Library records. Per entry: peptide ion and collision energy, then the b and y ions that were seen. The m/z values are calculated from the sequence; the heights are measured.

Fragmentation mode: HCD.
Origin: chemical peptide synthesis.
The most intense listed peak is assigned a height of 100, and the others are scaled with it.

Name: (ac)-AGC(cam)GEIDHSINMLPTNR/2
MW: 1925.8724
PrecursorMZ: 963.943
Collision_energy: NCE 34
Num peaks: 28
171.076 5 b_2
175.119 22 y_1
289.162 6 y_2
331.107 16 b_3
388.129 13 b_4
390.210 6 y_3
487.262 100 y_4
517.171 14 b_5
591.806 9 y_10++
600.346 20 y_5
630.255 3 b_6
705.862 2 y_12++
731.387 11 y_6
798.894 5 y_14++
845.430 33 y_7
882.341 13 b_8
907.420 6 y_16++
958.514 18 y_8
969.373 11 b_9
1045.546 39 y_9
1082.457 5 b_10
1182.605 23 y_10
1196.500 10 b_11
1297.632 22 y_11
1327.541 8 b_12
1410.716 7 y_12
1440.625 6 b_13
1596.780 3 y_14

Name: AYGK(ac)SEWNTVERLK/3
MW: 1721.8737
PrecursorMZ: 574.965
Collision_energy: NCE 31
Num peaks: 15
147.113 17 y_1
235.108 14 b_2
260.197 4 y_2
292.129 30 b_3
416.298 4 y_3
523.293 8 y_8++
545.341 21 y_4
631.330 45 y_10++
644.409 16 y_5
716.383 17 y_11++
744.894 100 y_12++
826.426 15 y_13++
859.500 23 y_7
1045.579 16 y_8
1261.654 17 y_10

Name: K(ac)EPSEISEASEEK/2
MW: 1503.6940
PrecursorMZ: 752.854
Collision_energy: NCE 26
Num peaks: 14
276.155 2 y_2
300.155 47 b_2
492.230 2 y_4
563.267 2 y_5
603.280 46 y_11++
613.283 2 b_5
692.310 1 y_6
726.367 2 b_6
779.342 10 y_7
892.426 6 y_8
1021.468 4 y_9
1108.500 4 y_10
1205.553 100 y_11
1334.596 2 y_12

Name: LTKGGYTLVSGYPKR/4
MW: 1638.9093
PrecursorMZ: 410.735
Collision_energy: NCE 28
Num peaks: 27
175.119 13 y_1
200.637 8 y_3++
215.139 15 b_2
269.489 2 y_7+++
282.169 5 y_4++
303.214 3 y_2
307.184 2 y_8+++
310.679 12 y_5++
340.866 2 y_9+++
354.195 84 y_6++
361.198 4 b_7++
400.267 52 y_3
403.730 100 y_7++
457.277 2 b_5
460.272 29 y_8++
475.933 8 y_13+++
509.616 27 y_14+++
510.795 11 y_9++
563.330 8 y_4
620.352 46 y_5
620.838 1 y_11++
649.349 23 y_12++
707.383 79 y_6
721.388 23 b_7
806.452 18 y_7
834.472 5 b_8
919.536 2 y_8

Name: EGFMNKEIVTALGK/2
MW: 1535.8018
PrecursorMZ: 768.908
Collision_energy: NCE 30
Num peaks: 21
147.113 27 y_1
187.071 13 b_2
204.134 80 y_2
317.218 40 y_3
334.140 40 b_3
388.255 29 y_4
479.800 6 y_9++
489.303 57 y_5
536.822 27 y_10++
588.372 46 y_6
602.342 47 y_11++
675.876 22 y_12++
701.456 41 y_7
707.318 15 b_6
830.498 100 y_8
836.361 8 b_7
1048.513 10 b_9
1072.636 51 y_10
1203.677 19 y_11
1220.598 9 b_11
1333.682 10 b_12